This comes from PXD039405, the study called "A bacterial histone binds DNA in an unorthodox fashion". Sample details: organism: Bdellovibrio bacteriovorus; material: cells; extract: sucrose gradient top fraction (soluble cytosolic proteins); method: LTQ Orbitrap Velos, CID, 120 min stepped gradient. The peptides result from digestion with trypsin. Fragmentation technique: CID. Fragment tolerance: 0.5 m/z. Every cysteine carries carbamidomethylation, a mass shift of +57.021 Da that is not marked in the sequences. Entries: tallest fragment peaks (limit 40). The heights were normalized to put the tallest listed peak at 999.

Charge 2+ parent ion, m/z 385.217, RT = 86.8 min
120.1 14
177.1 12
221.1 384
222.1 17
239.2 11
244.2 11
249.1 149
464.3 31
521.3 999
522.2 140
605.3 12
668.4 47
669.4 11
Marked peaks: {"464.3": "y4", "521.3": "y5 +G", "668.4": "y6 +F", "249.1": "b2 +TF", "605.3": "b6-H2O", "221.1": "a2", "120.1": "imm. F", "522.2": "y5 isotope", "669.4": "y6 isotope"}
Possible peptides:
1) TFGGFLK (prob. 99%)
PTMs: none
Formula: C38H56N8O9
Theoretical neutral mass: 768.4170 Da
Matched intensity: 97%
Bond coverage: 3 of 6
Measured neutral mass: 768.419 Da